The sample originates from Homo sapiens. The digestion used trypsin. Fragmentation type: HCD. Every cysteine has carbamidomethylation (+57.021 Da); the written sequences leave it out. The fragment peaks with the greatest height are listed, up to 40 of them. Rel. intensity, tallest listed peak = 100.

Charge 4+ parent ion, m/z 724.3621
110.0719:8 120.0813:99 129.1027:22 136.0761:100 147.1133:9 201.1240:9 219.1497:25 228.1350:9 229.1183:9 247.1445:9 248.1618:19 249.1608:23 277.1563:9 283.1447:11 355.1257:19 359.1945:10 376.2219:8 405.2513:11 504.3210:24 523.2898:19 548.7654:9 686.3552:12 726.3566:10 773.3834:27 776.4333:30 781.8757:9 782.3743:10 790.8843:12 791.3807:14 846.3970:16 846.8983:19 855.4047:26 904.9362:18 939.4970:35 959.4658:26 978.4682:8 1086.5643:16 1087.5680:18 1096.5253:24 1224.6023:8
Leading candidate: KYIVQSGYFVEENLQHWSYFQTK
Reliability: 99%
PTMs: none | Elemental formula: C137H192N32O38 | Matched intensity: 95% | Taxon: Homo sapiens | Neutral mass: 2893.419 Da | Order not fixed by the main ion series: K1-I3, Q5-G7, N13-Q15
Matched peaks:
110.0719: Imm-H
120.0813: Imm-F
129.1027: y1-H2O
136.0761: Imm-Y
147.1133: y1
201.1240: internal VE-CO
219.1497: internal FV-CO
228.1350: internal VQ
229.1183: internal VE
247.1445: internal FV
248.1618: y2
249.1608: internal YI-CO
277.1563: internal YI
359.1945: y3-NH3
376.2219: y3
405.2513: b3
504.3210: b4
523.2898: y4
548.7654: y8^2
686.3552: y5
726.3566: y11^2
773.3834: y6
776.4333: b7
781.8757: y12-H2O^2
782.3743: y12-NH3^2
790.8843: y12^2
791.3807: b19^3
846.3970: y13-H2O^2
846.8983: y13-NH3^2
855.4047: y13^2
904.9362: y14^2
939.4970: b8
959.4658: y7
978.4682: y15^2
1086.5643: b9
1087.5680: b9 isotope
1096.5253: y8